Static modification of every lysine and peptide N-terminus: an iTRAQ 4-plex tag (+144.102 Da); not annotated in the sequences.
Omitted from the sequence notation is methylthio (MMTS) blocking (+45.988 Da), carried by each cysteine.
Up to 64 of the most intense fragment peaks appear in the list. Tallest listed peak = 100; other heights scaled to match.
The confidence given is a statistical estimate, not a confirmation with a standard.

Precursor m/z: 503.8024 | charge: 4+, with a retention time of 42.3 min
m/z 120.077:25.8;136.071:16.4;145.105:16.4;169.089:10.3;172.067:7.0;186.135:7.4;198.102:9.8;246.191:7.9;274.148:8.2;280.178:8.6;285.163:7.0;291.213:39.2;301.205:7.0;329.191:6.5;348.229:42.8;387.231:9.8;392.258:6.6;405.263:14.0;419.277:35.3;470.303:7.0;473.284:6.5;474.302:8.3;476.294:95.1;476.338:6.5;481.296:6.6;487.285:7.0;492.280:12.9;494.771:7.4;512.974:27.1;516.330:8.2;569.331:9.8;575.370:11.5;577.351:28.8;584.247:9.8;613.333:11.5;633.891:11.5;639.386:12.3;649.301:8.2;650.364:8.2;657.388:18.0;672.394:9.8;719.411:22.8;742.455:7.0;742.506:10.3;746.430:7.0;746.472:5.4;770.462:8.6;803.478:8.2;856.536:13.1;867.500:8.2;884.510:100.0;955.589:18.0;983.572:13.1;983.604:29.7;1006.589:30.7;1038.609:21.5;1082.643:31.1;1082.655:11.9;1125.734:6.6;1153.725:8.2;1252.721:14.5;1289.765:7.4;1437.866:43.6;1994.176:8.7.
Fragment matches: y1 at 291.213, y2 at 348.229, y3 at 419.277, y4 at 476.294, y5 at 575.370, y7 at 746.430, b1 at 301.205, b5 at 657.388, b5++ at 329.191, b6 at 770.462, b7 at 884.510, b8 at 983.572, b9 at 1082.643, b10++ at 577.351, b11++ at 633.891, b13++ at 719.411, precursor++ at 1006.589
Candidates, best first:
- RPATSLNVVALGNVGAGK 0.99
Modifications: only the fixed ones | Elemental formula: C82[13C]6H154N26[15N]2O25 | Monoisotopic mass: 2011.1782 Da | Mass error: +1.1 ppm | Measured neutral mass: 2011.180 Da | Stretches of unproven order: P2-S5, G12-N13

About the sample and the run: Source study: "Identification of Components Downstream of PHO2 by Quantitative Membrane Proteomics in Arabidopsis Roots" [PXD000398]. The biological material was derived from Arabidopsis thaliana. Recorded for this sample: material: root; fraction: SCX fraction 48. Peptides were produced with trypsin as the protease. Instrument: TripleTOF 5600.